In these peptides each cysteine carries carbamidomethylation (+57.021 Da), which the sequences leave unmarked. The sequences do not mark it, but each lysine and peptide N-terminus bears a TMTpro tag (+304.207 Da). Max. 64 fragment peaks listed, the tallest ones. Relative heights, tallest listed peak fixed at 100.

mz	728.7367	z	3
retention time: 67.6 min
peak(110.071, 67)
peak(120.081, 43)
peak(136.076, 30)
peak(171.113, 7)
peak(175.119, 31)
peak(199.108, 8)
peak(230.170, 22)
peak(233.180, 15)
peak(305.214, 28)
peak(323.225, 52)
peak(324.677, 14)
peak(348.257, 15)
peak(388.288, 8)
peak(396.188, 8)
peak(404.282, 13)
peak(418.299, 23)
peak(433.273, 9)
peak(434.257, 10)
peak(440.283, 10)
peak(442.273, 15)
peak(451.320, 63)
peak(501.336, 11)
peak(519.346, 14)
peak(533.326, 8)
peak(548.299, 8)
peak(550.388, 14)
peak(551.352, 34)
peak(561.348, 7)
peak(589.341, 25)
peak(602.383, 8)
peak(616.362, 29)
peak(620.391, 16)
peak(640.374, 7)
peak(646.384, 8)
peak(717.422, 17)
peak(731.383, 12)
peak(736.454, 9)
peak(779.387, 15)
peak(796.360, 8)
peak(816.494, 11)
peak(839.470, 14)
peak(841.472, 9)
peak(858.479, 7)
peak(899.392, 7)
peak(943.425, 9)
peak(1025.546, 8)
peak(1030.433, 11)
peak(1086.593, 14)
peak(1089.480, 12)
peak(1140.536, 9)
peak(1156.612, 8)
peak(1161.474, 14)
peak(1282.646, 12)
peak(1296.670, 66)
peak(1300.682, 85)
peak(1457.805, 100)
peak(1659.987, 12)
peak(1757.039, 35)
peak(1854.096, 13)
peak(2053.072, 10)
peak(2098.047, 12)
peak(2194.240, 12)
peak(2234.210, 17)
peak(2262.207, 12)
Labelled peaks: imm(H) 110.071; imm(F) 120.081; tag ion 305.214; b1 442.273; y1 451.320; y2 550.388; a2 561.348; b2 589.341; y4 736.454; b5 858.479; b7 1086.593
What it could be:
* HFPATIDSFQDAVK, almost certain
Mods: only the fixed ones
Explained intensity: 23%
Observed mass: 2183.188 Da
Residues the ladder does not order: P3-T5, I6-D7, S8-Q10, D11-A12

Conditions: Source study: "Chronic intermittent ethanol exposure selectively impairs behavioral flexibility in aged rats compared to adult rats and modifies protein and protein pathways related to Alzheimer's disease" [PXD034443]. Derived from Rattus norvegicus. Recorded for this sample: material: hippocampus; time: aged (70 weeks old at start); tmt mix: ethanol gavage and water gavage rats; fraction: 17. Cleavage enzyme: trypsin. The peptides were measured on Q Exactive HF.